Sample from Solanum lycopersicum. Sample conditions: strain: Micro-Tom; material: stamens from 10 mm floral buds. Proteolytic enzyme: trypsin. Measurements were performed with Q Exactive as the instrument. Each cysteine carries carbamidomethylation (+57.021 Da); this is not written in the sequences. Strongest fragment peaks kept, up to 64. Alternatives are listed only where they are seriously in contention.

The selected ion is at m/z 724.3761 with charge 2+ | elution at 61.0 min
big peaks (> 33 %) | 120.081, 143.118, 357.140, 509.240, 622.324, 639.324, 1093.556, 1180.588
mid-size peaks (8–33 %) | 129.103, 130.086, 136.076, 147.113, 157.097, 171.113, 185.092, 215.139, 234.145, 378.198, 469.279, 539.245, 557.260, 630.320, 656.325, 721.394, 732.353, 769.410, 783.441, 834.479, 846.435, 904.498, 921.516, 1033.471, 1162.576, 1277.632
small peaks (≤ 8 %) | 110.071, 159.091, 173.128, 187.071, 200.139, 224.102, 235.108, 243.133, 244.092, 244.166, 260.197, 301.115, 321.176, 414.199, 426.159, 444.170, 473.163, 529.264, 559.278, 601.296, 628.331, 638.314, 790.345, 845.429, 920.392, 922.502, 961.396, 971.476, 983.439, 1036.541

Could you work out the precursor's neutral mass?
Evaluating 2 × (m/z − 1.00728) gives 1446.738 Da.

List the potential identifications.
AVPSGDSLVIMGSSK (very high, 99%)

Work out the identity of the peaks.
147.113 = y1, 234.145 = y2, 321.176 = y3, 378.198 = y4, 509.240 = y5, 622.324 = y6, 721.394 = y7, 834.479 = y8, 921.516 = y9, 1036.541 = y10, 1093.556 = y11, 1180.588 = y12, 1277.632 = y13, 639.324 = y13++, 171.113 = b2, 129.103 = y1-H2O, 130.086 = y1-NH3, 1162.576 = y12-H2O, 630.320 = y13-H2O++, 143.118 = a2, 157.097 = int PS-CO, 185.092 = int PS, 357.140 = int PSGD, 444.170 = int PSGDS, 557.260 = int PSGDSL

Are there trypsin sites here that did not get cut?
It has none.

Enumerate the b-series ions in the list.
b2.

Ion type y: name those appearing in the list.
y1, y2, y3, y4, y5, y6, y7, y8, y9, y10, y11, y12 and y13.